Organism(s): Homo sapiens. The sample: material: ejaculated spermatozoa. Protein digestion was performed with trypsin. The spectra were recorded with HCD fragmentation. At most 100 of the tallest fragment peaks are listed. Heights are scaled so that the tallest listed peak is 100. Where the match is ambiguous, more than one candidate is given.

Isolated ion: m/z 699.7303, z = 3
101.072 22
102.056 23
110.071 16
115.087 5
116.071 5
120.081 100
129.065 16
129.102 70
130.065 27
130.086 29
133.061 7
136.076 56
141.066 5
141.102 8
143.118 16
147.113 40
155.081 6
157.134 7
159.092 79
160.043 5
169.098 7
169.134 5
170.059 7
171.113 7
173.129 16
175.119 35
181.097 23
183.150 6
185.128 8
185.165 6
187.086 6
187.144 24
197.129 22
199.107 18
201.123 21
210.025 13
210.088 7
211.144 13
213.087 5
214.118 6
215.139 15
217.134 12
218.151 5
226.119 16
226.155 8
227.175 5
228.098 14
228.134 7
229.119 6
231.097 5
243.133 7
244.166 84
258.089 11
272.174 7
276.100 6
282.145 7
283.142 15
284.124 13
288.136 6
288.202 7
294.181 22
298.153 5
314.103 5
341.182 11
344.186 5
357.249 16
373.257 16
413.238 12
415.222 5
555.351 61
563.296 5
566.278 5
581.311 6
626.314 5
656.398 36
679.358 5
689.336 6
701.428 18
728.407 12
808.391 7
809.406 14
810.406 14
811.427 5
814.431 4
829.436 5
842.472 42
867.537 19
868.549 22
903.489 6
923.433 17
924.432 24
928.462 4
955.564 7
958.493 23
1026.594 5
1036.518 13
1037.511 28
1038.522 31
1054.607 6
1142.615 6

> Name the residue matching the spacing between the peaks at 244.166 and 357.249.
The residue matching the gap of 113.083 is leucine or isoleucine (L/I), residue mass 113.084.

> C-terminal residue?
K, lysine.

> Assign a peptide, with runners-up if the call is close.
WKATQITELALWTPTLPK [99%]

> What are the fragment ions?
101.072: imm. Q | 102.056: imm. E | 129.102: y1-H2O | 130.086: y1-NH3 | 147.113: y1 | 159.092: imm. W | 226.155: y2-H2O | 244.166: y2 | 298.153: b2-NH3 | 357.249: y3 | 413.238: TPTL internal | 555.351: y5 | 563.296: b10-NH3++ | 656.398: y6 | 728.407: b6 | 811.427: b14-H2O++ | 842.472: y7 | 955.564: y8 | 958.493: b8 | 1026.594: y9 | 1142.615: b10

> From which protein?
Radial spoke head 1 homolog (RSPH1, Q8WYR4), residues 209 to 226.

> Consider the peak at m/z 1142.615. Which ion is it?
m/z 1142.615 represents b10, namely the first 10 residues (WKATQITELA), charge 1+.